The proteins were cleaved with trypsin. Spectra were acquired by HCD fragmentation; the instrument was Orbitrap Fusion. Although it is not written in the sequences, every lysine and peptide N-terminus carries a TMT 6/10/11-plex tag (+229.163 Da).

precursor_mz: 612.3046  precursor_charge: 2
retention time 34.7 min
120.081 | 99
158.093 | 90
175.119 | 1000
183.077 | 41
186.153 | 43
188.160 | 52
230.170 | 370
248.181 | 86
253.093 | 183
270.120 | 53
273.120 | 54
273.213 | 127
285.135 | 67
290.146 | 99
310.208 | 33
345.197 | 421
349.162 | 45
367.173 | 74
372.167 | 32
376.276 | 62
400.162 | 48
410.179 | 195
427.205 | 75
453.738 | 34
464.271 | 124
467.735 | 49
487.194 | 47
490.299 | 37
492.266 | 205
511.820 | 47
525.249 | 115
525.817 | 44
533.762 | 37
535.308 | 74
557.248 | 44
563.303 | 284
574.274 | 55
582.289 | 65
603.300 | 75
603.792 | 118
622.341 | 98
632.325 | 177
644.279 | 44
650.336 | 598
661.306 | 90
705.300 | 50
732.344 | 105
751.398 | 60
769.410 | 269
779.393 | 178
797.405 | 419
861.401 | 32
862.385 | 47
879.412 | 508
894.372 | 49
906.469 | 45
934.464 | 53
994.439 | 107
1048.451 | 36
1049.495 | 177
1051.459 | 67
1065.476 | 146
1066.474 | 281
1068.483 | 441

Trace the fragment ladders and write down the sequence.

For precursor m/z 612.3046 and charge 2+: neutral mass 1222.595 Da.

From the C-terminus, the y series, with water plus one proton (19.018) as its origin:
y1 175.119: +156.101 = R
y2 290.146: +115.027 = D
y3 427.205: +137.059 = H
y4 574.274: +147.069 = F
y5 661.306: +87.032 = S
y6 732.344: +71.038 = A
y7 879.412: +147.068 = F
MH+ - last y ion: 344.19 = D with the terminal +229.16

For the b series, read from the N-terminus and start from a proton (1.007):
b1 345.197: +344.190 = D with the terminal +229.16
b2 492.266: +147.069 = F
b3 563.303: +71.037 = A
b4 650.336: +87.033 = S
b5 797.405: +147.069 = F
b6 934.464: +137.059 = H
b7 1049.495: +115.031 = D
What is left from the last b ion to MH+ less water: 156.10 = R

DFASFHDR, calculated mass 1222.593 Da, is the peptide that was matched.

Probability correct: 0.99
Fragment annotation: 120.081 immonium F, 158.093 y1-NH3, 175.119 y1, 230.170 intact tag, 253.093 HD internal, 273.120 y2-NH3, 285.135 FH internal, 290.146 y2, 345.197 b1, 372.167 SFH internal, 400.162 FHD internal, 410.179 y3-NH3, 427.205 y3, 464.271 a2, 467.735 b6++, 487.194 SFHD internal, 492.266 b2, 525.249 b7++, 535.308 a3, 557.248 y4-NH3, 563.303 b3, 574.274 y4, 603.300 prec-H2O++, 603.792 prec-NH3++, 622.341 a4, 632.325 b4-H2O, 644.279 y5-NH3, 650.336 b4, 661.306 y5, 732.344 y6, 769.410 a5, 779.393 b5-H2O, 797.405 b5, 861.401 y7-H2O, 862.385 y7-NH3, 879.412 y7, 906.469 a6, 934.464 b6, 1049.495 b7